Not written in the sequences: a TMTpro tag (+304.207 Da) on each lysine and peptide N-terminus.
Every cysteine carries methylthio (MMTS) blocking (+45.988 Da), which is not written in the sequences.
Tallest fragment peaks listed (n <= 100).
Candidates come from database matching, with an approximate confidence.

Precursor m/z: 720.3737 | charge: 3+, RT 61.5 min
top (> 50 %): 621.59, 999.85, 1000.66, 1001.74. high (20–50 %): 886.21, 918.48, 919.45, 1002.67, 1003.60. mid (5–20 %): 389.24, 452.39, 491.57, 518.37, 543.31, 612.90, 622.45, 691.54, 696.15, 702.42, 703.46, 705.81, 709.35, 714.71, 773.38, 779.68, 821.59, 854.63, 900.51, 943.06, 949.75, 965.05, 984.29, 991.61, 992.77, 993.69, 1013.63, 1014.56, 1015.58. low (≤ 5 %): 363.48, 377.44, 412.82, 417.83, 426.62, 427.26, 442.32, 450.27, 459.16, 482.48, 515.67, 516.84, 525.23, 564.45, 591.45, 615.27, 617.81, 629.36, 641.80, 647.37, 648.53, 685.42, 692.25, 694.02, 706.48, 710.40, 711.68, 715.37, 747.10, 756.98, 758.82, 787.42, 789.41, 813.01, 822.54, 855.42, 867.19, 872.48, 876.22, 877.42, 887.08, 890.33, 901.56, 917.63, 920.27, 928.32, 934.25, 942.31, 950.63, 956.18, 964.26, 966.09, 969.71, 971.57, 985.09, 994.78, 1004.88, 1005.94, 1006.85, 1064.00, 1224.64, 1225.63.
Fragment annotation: 389.24 -> y3, 518.37 -> y4, 647.37 -> y5, 621.59 -> y10 2+, 854.63 -> y14 2+, 452.39 -> b1, 615.27 -> b2, 702.42 -> b3, 789.41 -> b4, 918.48 -> b5, 821.59 -> b11 2+, 886.21 -> b12 2+, 992.77 -> b14 2+, 900.51 -> b5-H2O, 714.71 -> p-H2O 3+, 648.53 -> y5 M+1, 901.56 -> b5-H2O M+1, 919.45 -> b5 M+1
Plausible peptides: {"FYSSEPNNLREELTR": 0.99}
Mods: only the fixed ones; Formula: C88[13C]7H148N24[15N]2O31; Calculated mass: 2158.0979 Da; Precursor error: +0.6 ppm; Explained intensity: 33%; Bonds covered: 9 of 14; Taxon: Homo sapiens; Measured neutral mass: 2158.099 Da; Order not shown by the fragments: P6-R10, L13-T14

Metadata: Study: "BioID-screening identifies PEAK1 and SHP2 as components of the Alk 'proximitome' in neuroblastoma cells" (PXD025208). Species of origin: Homo sapiens. Streptavidin pull-down of biotinylated proteins, on-bead LysC/trypsin digestion, TMTpro 16-plex labelling, high-pH reversed-phase fractionation into 5 fractions; nanoLC C18 on Orbitrap Fusion Lumos, SPS-MS3 reporter quantitation. Conditions of this sample: strain: neuroblastoma cell line expressing inducible ALK-BirA*; material: cells; extract: streptavidin pull-down of biotinylated proteins. Enzymatic digestion was performed using trypsin. Run on Orbitrap Fusion Lumos, fragmented with CID. Fragment tolerance: 0.5 m/z.